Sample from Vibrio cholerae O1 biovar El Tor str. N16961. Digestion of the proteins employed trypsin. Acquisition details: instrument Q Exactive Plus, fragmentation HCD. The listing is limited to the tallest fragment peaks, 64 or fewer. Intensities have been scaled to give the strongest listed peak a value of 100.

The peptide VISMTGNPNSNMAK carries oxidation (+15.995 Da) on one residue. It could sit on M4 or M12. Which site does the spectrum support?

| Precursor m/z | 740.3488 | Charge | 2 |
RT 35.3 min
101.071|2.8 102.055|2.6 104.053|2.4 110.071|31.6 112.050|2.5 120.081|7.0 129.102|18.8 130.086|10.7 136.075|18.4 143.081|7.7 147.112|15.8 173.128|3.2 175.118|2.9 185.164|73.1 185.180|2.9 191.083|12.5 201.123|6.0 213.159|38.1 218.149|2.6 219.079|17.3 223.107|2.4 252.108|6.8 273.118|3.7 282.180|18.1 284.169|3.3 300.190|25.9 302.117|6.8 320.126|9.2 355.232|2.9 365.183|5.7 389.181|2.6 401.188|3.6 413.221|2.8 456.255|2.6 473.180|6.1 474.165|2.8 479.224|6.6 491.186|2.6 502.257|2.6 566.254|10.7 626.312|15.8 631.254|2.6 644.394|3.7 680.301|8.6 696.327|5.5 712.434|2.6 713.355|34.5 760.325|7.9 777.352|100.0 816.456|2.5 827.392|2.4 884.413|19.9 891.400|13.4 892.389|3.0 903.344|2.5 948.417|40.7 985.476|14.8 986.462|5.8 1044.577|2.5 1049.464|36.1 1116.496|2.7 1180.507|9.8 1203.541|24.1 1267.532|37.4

The ion evidence from y_7 at 777.352, y_9 at 948.417 and y_10 at 1049.464 matches a modified M12 and not a modification on M4. Modified at M12: VISMTGNPNSNM[Oxidation]AK.

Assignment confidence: 99%
Labelled peaks: {"imm M": 104.053, "y_1-18": 129.102, "y_1-17": 130.086, "y_1": 147.112, "a_2": 185.164, "int. SM-28": 191.083, "y_2-17": 201.123, "b_2": 213.159, "y_2": 218.149, "int. SM": 219.079, "int. TGN": 273.118, "b_3-18": 282.180, "b_3": 300.190, "int. SMT-18": 302.117, "int. SMT": 320.126, "y_3": 365.183, "y_7^2+": 389.181, "b_4-18": 413.221, "y_4": 479.224, "y_5-64": 502.257, "y_5": 566.254, "y_6": 680.301, "y_7-64": 713.355, "y_7-17": 760.325, "y_7": 777.352, "y_8-64": 827.392, "y_9-64": 884.413, "y_8": 891.400, "y_9": 948.417, "y_10": 1049.464, "y_11": 1180.507, "y_12-64": 1203.541, "y_12": 1267.532}